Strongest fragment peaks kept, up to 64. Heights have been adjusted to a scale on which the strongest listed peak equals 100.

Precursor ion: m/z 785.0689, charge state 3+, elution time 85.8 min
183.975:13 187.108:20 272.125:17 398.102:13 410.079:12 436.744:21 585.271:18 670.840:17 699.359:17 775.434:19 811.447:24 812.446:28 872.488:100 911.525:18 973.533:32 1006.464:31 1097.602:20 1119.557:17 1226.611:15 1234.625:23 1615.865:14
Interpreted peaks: [(775.434, "y7+"), (872.488, "y8+ +P"), (436.744, "y8++"), (973.533, "y9+ +T"), (1006.464, "b11+"), (1119.557, "b12+ +L"), (272.125, "internal GVD")]
Top hit: VGVDTGHGDPALNFTPTDATLVR (tentative)

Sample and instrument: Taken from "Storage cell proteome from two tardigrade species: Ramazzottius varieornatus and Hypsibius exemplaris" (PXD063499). Species in the dataset: Ramazzottius varieornatus and Hypsibius exemplaris. Recorded for this sample: material: storage cells; treatment: starved 48 h. The digesting enzyme was trypsin. The measurements used Orbitrap Exploris 480 as the mass spectrometer and HCD for fragmentation.